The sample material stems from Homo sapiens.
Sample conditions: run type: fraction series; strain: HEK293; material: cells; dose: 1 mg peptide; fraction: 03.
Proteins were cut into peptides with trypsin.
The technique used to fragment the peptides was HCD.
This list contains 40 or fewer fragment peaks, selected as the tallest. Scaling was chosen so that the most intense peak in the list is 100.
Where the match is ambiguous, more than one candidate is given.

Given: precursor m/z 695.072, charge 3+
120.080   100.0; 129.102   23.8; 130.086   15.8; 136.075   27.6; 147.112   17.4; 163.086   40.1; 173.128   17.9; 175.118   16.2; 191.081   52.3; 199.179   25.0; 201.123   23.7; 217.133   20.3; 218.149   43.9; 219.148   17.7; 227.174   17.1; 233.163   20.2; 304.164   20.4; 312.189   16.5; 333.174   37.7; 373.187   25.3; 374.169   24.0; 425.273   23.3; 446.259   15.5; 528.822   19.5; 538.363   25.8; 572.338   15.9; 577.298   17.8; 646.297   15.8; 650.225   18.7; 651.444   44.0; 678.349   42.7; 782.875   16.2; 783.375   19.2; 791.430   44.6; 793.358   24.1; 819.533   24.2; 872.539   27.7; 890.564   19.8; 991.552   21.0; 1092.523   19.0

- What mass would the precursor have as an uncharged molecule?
  2082.194 Da, found by subtracting 1.00728 from the m/z and multiplying the difference by 3.

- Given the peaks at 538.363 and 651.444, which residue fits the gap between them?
  The spacing comes out at 113.081. That corresponds to leucine or isoleucine (L/I), residue mass 113.084.

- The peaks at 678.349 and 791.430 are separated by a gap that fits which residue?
  The spacing comes out at 113.081. That corresponds to leucine or isoleucine (L/I), residue mass 113.084.

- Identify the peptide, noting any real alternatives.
  TPIIIIPAATTSLITMLN[+0.9840]AK
Est. probability: 0.99

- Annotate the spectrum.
  y1-H2O 129.102
y1-NH3 130.086
y1 147.112
internal II-CO 199.179
y2-NH3 201.123
y2 218.149
internal II 227.174
b3 312.189
y3 333.174
b4 425.273
y4 446.259
b5 538.363
y5 577.298
b6 651.444
y6 678.349
y7 791.430
b8 819.533
b9 890.564
y9 991.552

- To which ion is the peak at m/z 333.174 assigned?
  m/z 333.174 represents y3, namely the last 3 residues (NAK), charge 1+.

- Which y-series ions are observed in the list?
  y1, y2, y3, y4, y5, y6, y7 and y9.